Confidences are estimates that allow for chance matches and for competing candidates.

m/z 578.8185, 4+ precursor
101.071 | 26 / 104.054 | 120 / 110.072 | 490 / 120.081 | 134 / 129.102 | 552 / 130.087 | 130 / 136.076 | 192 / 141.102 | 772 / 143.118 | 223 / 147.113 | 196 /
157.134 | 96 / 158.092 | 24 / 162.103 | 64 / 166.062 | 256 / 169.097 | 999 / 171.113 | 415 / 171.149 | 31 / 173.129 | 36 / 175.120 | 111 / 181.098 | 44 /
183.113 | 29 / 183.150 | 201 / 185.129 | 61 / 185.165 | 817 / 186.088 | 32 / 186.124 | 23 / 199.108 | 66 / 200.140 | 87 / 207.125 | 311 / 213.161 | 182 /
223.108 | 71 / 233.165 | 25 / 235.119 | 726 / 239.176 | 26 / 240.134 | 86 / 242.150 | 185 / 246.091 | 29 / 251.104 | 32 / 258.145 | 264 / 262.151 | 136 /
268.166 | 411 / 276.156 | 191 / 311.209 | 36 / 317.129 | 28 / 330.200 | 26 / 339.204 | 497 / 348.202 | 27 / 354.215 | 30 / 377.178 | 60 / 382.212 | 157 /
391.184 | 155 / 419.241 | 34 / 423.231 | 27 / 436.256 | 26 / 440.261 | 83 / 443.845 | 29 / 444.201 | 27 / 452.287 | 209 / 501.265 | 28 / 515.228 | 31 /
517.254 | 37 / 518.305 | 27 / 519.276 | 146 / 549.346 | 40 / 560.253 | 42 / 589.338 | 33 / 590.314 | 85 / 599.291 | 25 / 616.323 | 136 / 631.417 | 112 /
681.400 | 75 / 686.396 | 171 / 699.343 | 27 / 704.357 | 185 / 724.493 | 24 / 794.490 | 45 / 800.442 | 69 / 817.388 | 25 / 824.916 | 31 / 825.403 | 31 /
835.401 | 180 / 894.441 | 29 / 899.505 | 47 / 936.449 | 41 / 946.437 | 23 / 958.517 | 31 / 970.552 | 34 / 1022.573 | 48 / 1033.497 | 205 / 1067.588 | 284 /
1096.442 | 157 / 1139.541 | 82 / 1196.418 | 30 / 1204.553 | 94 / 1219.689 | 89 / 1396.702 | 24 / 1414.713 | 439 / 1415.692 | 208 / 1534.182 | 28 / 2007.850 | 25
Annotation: y1 +K 147.113 | y2 +E 276.156 | y3 +D 391.184 | y4 +K 519.276 | y5 +A 590.314 | y6 +N 704.357 | y7 +M 835.401 | y8 +T 936.449 | y9 +P 1033.497 | y9²⁺ 517.254 | y11 +GN 1204.553 | y13 +PL 1414.713 | y15²⁺ +PH 824.916 | b2 +IV 213.161 | y1-H2O 129.102 | y1-NH3 130.087 | y2-H2O 258.145 | y4-H2O 501.265 | y7-H2O 817.388 | y13-H2O 1396.702 | y13-NH3²⁺ 699.343 | a2 185.165 | AVA internal 242.150 | VPA internal 268.166 | MNA internal 317.129 | PAVA internal 339.204 | IPH internal 348.202 | PLGN internal 382.212 | AIPH internal 419.241 | PAVAI internal 452.287 | PTMNA internal 515.228 | PHPLGN internal 616.323 | immonium M 104.054 | immonium H 110.072
Candidate: IVPAVAIPHPLGNPTMNAKDEK
Conf.: confident, 98%
Chemical formula: C103H170N28O30S
Theoretical neutral mass: 2311.2358 Da
Error: +3.9 ppm
Backbone bonds with an ion: 13 of 21
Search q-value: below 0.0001
From protein: Glycine reductase complex component B subunit gamma (HMPREF9195_00485, A0AA87TFP9)
Location: 29-50
Measured neutral mass: 2311.245 Da

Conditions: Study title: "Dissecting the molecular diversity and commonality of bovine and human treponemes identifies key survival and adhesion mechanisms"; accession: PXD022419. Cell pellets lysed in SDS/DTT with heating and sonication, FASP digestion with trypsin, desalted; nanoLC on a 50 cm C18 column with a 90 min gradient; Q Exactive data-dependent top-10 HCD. The sample: material: cell pellet. Proteins were digested with trypsin. The mass spectrometer used for acquisition was Q Exactive.